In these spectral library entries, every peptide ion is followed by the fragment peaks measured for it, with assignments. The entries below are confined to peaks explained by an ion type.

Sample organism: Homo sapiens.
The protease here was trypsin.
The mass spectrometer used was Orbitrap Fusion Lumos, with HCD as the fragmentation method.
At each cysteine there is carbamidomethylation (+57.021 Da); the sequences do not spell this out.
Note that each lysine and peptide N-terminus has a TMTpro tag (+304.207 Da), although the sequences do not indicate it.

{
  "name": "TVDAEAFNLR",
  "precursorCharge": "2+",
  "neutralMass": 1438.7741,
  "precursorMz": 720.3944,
  "peak_list": [[120.081, 9.3, "immonium F"], [158.092, 4.5, "y1-NH3+"], [175.119, 25.6, "y1+"], [288.203, 6.1, "y2+"], [385.219, 4.7, "y3-NH3+"], [406.262, 9.5, "b1+"], [410.723, 6.5, "y7++"], [620.355, 52.1, "b3+"], [691.394, 9.6, "b4+"], [711.389, 7.9, "prec-H2O++"], [749.393, 4.3, "y6+"], [820.432, 100.0, "b5+"], [891.475, 25.9, "b6+"], [935.457, 9.1, "y8+"], [1034.525, 13.2, "y9+"], [1038.542, 9.2, "b7+"], [1152.585, 11.4, "b8+"]]
}
Assignment confidence: 0.99

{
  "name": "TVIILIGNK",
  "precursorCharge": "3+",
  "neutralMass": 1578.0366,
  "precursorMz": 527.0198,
  "peak_list": [[171.112, 2.2, "int. IG"], [199.180, 6.9, "int. II-CO"], [227.175, 3.1, "int. II"], [305.214, 7.5, "cleaved tag"], [406.262, 5.5, "b1+"], [451.320, 21.7, "y1+"], [487.320, 2.0, "b2-H2O+"], [505.331, 30.6, "b2+"], [548.337, 3.1, "y2-NH3+"], [565.363, 23.2, "y2+"], [590.419, 4.1, "a3+"], [605.358, 10.7, "y3-NH3+"], [618.415, 99.4, "b3+"], [622.384, 77.4, "y3+"], [703.504, 3.4, "a4+"], [718.442, 3.4, "y4-NH3+"], [731.499, 100.0, "b4+"], [735.469, 19.9, "y4+"], [816.588, 2.8, "a5+"], [844.583, 36.0, "b5+"], [848.552, 3.2, "y5+"]]
}
Assignment confidence: 0.99

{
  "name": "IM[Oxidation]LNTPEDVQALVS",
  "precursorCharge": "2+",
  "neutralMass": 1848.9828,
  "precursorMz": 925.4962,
  "peak_list": [[305.215, 4.3, "cleaved tag"], [342.129, 44.8, "int. PED"], [418.298, 14.8, "b1+"], [441.198, 10.7, "int. PEDV"], [443.177, 5.3, "int. TPED"], [565.334, 6.5, "b2+"], [569.257, 14.1, "int. PEDVQ"], [640.294, 4.8, "int. PEDVQA"], [678.418, 11.1, "b3+"], [792.461, 23.4, "b4+"], [829.511, 7.4, "b5-CH4SO+"], [865.512, 5.1, "a5+"], [875.500, 5.5, "b5-H2O+"], [893.508, 100.0, "b5+"], [1119.603, 8.7, "b7+"], [1234.632, 25.2, "b8+"], [1269.699, 4.5, "b9-CH4SO+"], [1333.700, 16.8, "b9+"]]
}
Assignment confidence: 0.99